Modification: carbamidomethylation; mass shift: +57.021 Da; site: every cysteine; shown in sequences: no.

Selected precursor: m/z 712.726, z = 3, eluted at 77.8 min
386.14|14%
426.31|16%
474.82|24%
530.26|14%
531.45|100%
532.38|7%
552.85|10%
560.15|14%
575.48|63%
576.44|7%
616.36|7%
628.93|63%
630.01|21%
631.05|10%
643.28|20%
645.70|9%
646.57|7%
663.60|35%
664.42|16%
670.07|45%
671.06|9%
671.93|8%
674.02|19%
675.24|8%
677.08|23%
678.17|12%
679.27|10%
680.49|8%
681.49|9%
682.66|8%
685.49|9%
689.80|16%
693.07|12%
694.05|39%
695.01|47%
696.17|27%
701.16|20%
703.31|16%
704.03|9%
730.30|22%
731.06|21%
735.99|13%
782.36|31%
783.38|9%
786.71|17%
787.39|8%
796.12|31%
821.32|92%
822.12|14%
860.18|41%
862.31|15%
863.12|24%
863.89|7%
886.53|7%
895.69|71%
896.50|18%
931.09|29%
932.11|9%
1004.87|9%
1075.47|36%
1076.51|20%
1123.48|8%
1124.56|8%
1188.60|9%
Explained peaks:
426.31,y7++
474.82,y8++
560.15,y10++
616.36,y11++
674.02,y12++
730.30,y13++
796.12,y14++
860.18,y15++
895.69,y16++
931.09,y17++
1004.87,y18++
670.07,y18+++
694.05,y19+++
1075.47,b11
1188.60,b12
643.28,b13++
886.53,y16-H2O++
531.45,y9++ or y14+++
1076.51,b11 isotope
ID: GAFAAQMIDLGLPHIVQNLK, almost certain
PTMs: none; Elemental formula: C97H158N26O26S; Monoisotopic mass: 2135.1561 Da; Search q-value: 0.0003; Precursor neutral mass: 2135.156 Da; Stretches of unproven order: H14-K20

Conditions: The sample was digested using trypsin. Fragmentation used: CID. Fragments were measured at unit resolution, so match them within 0.5 m/z.